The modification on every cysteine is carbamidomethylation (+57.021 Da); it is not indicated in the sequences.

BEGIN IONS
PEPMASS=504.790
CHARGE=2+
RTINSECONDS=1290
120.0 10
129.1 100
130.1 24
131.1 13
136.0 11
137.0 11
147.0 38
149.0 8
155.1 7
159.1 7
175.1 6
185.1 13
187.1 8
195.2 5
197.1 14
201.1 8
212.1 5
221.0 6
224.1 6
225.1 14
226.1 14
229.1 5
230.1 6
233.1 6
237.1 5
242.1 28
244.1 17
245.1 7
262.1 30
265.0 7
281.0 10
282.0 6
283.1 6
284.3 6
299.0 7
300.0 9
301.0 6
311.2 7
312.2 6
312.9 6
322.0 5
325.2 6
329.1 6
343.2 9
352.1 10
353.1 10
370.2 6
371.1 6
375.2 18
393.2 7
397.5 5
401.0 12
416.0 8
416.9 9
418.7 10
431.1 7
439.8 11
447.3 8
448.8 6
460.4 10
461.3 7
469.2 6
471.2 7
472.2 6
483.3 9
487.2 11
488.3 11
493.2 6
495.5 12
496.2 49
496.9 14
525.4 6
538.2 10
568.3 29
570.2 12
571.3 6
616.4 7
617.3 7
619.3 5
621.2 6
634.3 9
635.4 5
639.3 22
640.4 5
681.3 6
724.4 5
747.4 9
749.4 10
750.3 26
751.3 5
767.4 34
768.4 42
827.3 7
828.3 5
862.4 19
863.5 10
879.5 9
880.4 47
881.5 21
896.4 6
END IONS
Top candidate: KLYQTLDK
Assignment confidence: 50%
Competing matches: KLQYTLDK [45%]
Two adjacent residues could be the other way round.
Neutral mass: 1007.565 Da
Fragment ions, assuming the first:
147.0 y1
262.1 y2
375.2 y3
767.4 y6
880.4 y7
242.1 b2
634.3 b5
747.4 b6
862.4 b7
129.1 y1-18
244.1 y2-18
749.4 y6-18
750.3 y6-17
224.1 b2-18
225.1 b2-17
496.2 parent-18(2+)
136.0 Y immonium
751.3 y6-17 iso1
863.5 b7 iso1
881.5 y7 iso1

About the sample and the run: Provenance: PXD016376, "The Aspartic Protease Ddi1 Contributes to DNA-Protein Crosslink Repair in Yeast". organism=Saccharomyces cerevisiae. Sample details: material: chromatin fraction. Digestion enzyme: trypsin. The instrument was Orbitrap Fusion, and the fragmentation method was HCD. MS2 resolution: low (0.5 m/z tolerance).